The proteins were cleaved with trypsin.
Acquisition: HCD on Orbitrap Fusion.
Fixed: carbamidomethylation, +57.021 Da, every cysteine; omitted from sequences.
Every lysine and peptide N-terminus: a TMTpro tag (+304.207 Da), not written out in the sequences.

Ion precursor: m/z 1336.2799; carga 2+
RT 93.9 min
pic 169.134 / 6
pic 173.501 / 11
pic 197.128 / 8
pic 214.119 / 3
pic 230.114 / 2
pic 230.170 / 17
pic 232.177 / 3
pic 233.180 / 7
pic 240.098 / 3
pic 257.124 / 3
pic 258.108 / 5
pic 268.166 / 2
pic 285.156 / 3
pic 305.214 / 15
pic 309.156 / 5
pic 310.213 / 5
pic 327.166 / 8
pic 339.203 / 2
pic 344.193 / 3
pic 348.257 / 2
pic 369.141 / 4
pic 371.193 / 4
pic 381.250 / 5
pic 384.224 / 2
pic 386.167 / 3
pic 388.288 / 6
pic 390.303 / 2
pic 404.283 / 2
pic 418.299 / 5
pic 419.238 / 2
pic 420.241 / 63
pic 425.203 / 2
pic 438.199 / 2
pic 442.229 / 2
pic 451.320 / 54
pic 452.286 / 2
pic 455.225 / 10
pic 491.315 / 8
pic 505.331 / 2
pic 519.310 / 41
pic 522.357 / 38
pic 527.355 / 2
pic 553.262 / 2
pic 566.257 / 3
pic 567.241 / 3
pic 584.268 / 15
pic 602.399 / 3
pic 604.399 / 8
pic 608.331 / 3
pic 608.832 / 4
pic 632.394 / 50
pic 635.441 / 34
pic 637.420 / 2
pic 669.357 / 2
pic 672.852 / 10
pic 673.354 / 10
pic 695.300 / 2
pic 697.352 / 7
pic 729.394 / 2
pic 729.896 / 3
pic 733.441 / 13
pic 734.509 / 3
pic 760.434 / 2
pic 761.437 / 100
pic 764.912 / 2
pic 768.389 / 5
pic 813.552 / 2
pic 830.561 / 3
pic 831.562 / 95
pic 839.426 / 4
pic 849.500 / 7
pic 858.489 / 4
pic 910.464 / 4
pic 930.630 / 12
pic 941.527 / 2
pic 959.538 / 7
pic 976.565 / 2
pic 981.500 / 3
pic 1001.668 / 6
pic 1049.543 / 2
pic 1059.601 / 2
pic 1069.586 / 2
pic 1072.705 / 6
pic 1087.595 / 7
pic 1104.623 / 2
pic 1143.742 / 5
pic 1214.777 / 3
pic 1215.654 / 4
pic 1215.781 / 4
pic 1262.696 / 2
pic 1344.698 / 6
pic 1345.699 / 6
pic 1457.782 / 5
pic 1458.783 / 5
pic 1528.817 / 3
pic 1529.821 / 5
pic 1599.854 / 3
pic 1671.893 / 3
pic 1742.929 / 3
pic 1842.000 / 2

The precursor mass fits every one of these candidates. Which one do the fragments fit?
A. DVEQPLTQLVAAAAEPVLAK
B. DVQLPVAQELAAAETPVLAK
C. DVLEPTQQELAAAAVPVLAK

C. b and y ions matched: 9 for A, 8 for B and 22 for C.

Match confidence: 0.99
Fragment ions: 169.134 = int(VP-CO) | 197.128 = int(VP) | 214.119 = int(AAA) | 230.114 = int(TQ) | 240.098 = int(QE-H2O) | 257.124 = int(QQ) | 258.108 = int(QE) | 268.166 = int(AVP) | 285.156 = int(AAAA) | 305.214 = whole tag | 309.156 = int(PTQ-H2O) | 310.213 = int(PVL) | 327.166 = int(PTQ) | 339.203 = int(AAVP) | 371.193 = int(QEL) | 381.250 = int(PVLA) | 386.167 = int(QQE) | 420.241 = b1 | 442.229 = int(QELA) | 451.320 = y1 | 455.225 = int(PTQQ) | 491.315 = a2 | 505.331 = y2-NH3 | 519.310 = b2 | 522.357 = y2 | 584.268 = int(PTQQE) | 604.399 = a3 | 632.394 = b3 | 635.441 = y3 | 697.352 = int(PTQQEL) | 733.441 = a4 | 734.509 = y4 | 761.437 = b4 | 831.562 = y5 | 858.489 = b5 | 930.630 = y6 | 941.527 = b6-H2O | 959.538 = b6 | 1001.668 = y7 | 1059.601 = a7 | 1069.586 = b7-H2O | 1072.705 = y8 | 1087.595 = b7 | 1143.742 = y9 | 1214.777 = y10 | 1215.654 = b8 | 1215.781 = y10 M+1 | 1344.698 = b9 | 1345.699 = b9 M+1 | 1457.782 = b10 | 1458.783 = b10 M+1 | 1528.817 = b11 | 1529.821 = b11 M+1 | 1599.854 = b12